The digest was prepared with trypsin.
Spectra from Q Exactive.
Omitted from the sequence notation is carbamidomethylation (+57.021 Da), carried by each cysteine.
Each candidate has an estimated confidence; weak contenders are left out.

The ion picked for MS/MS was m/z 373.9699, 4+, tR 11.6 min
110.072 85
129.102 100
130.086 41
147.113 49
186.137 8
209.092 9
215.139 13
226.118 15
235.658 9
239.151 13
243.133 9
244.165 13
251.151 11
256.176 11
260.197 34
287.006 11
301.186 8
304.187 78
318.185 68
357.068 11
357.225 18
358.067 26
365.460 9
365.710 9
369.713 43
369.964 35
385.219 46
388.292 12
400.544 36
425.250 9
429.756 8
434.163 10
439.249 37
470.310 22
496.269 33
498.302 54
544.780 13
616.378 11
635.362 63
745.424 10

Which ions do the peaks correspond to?
147.11 (y_1), 260.20 (y_2), 388.29 (y_3), 616.38 (y_5), 745.42 (y_6), 429.76 (y_7++), 256.18 (b_2), 385.22 (b_3), 498.30 (b_4), 635.36 (b_5), 318.19 (b_5++), 439.25 (b_7++), 496.27 (b_8++), 129.10 (y_1-H2O), 130.09 (y_1-NH3), 186.14 (y_3-NH3++), 239.15 (b_2-NH3), 544.78 (b_9-NH3++), 357.23 (a_3), 470.31 (a_4), 369.71 (p-NH3++++), 215.14 (int EI-CO), 243.13 (int EI), 251.15 (int IH), 110.07 (imm H), 369.96 (p-NH3++++ M+1)

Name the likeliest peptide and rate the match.
VREIHLENNKLK [99%]